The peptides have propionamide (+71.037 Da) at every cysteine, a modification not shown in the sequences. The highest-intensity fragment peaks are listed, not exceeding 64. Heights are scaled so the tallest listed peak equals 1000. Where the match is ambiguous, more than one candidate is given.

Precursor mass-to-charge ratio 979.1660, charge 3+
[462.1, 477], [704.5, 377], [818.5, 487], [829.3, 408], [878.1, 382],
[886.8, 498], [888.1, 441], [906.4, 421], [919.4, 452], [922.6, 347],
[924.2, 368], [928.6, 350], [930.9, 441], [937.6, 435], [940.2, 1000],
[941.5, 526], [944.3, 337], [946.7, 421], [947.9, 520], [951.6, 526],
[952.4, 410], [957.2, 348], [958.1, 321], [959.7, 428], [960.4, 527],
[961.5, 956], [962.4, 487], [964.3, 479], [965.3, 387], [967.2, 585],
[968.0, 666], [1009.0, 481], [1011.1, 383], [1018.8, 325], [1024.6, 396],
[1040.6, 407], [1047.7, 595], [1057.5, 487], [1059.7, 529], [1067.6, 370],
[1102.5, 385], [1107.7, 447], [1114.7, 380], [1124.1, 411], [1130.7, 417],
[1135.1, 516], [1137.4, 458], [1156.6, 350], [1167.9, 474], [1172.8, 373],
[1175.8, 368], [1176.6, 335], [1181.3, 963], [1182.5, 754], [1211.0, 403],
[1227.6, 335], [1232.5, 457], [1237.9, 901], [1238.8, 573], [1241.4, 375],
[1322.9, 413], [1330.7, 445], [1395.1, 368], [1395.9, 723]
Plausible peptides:
1. IDILFNNAGVGLSGLFEQQTNEIWEK	high
Error: -0.1 ppm; Matched intensity: 31%; Backbone bonds with an ion: 13 of 25; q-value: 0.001; Measured neutral mass: 2934.476 Da
Fragment assignments:
[462.1, 477] "y3", [704.5, 377] "y5", [818.5, 487] "y6", [829.3, 408] "?", [878.1, 382] "?",
[886.8, 498] "?", [888.1, 441] "?", [906.4, 421] "?", [919.4, 452] "y7", [922.6, 347] "?",
[924.2, 368] "?", [928.6, 350] "?", [930.9, 441] "?", [937.6, 435] "?", [940.2, 1000] "y16++",
[941.5, 526] "?", [944.3, 337] "?", [946.7, 421] "?", [947.9, 520] "?", [951.6, 526] "?",
[952.4, 410] "?", [957.2, 348] "?", [958.1, 321] "?", [959.7, 428] "?", [960.4, 527] "?",
[961.5, 956] "?", [962.4, 487] "?", [964.3, 479] "?", [965.3, 387] "?", [967.2, 585] "?",
[968.0, 666] "?", [1009.0, 481] "b19++", [1011.1, 383] "?", [1018.8, 325] "?", [1024.6, 396] "?",
[1040.6, 407] "?", [1047.7, 595] "y8", [1057.5, 487] "b10", [1059.7, 529] "b20++", [1067.6, 370] "?",
[1102.5, 385] "?", [1107.7, 447] "?", [1114.7, 380] "?", [1124.1, 411] "?", [1130.7, 417] "?",
[1135.1, 516] "?", [1137.4, 458] "?", [1156.6, 350] "?", [1167.9, 474] "y21++", [1172.8, 373] "?",
[1175.8, 368] "y9", [1176.6, 335] "y9 isotope", [1181.3, 963] "b22++", [1182.5, 754] "?", [1211.0, 403] "?",
[1227.6, 335] "b12", [1232.5, 457] "?", [1237.9, 901] "b23++", [1238.8, 573] "?", [1241.4, 375] "y22++",
[1322.9, 413] "?", [1330.7, 445] "b24++", [1395.1, 368] "b25++", [1395.9, 723] "?"

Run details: Sample conditions: run type: fraction series; organism: Methanosaeta and Candidatus Velamenicoccus archaeovorus (enrichment culture); material: cells; medium: methanogenic medium with limonene as carbon source; fraction: gel slice 01. Proteins were digested with trypsin. The measurements used LTQ Orbitrap Velos as the mass spectrometer and CID for fragmentation. The fragment scans are low resolution (about ±0.5 m/z).